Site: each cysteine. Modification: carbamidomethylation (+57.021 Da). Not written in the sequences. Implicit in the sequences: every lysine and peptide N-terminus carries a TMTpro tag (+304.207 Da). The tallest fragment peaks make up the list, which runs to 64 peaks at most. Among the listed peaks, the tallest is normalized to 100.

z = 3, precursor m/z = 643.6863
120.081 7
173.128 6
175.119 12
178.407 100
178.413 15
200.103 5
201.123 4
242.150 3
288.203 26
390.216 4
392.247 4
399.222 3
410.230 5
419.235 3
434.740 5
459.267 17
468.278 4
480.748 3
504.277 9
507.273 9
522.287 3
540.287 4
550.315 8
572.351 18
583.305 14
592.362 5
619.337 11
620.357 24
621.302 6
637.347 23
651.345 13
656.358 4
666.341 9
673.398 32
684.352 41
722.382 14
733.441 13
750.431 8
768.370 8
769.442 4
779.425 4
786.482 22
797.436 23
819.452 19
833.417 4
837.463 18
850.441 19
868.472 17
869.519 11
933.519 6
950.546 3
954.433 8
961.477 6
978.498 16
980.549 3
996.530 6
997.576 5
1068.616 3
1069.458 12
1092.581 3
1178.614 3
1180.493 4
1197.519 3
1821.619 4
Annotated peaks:
  175.119 y1
  288.203 y2
  459.267 y4
  468.278 b1
  522.287 y9-H2O++
  572.351 y5
  583.305 b2
  656.358 a3
  666.341 b3-H2O
  673.398 y6
  684.352 b3
  722.382 y13-H2O++
  769.442 a4
  779.425 b4-H2O
  786.482 y7
  797.436 b4
  868.472 b5
  869.519 y8-CH4SO
  933.519 y8
  996.530 b6
  997.576 y9-CH4SO
  1068.616 y10-CH4SO
Possible identities:
#1 YDTLAQM[+15.9949]LTLGNIR (prob. 99%)
Modifications: oxidation on M7
Elemental formula: C78[13C]7H142N20[15N]2O26S
Monoisotopic mass: 1928.0362 Da
Explained intensity: 40%
Bonds covered: 12 of 13
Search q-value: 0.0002
Protein: tRNA (adenine(58)-N(1))-methyltransferase non-catalytic subunit TRM6 (TRMT6, Q9UJA5)

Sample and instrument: The specimen is from Homo sapiens. Conditions of this sample: strain: HCT116; material: cell lysate; extract: soluble fraction after 48-58 °C heat gradient; multiplexed treatments: water control, O-acetyl-ADP-ribose, ADP-ribose, nicotinamide, NAD, AMP (1 mM each). Peptides were produced with trypsin as the protease. Instrument and fragmentation method: Orbitrap Fusion Lumos, HCD.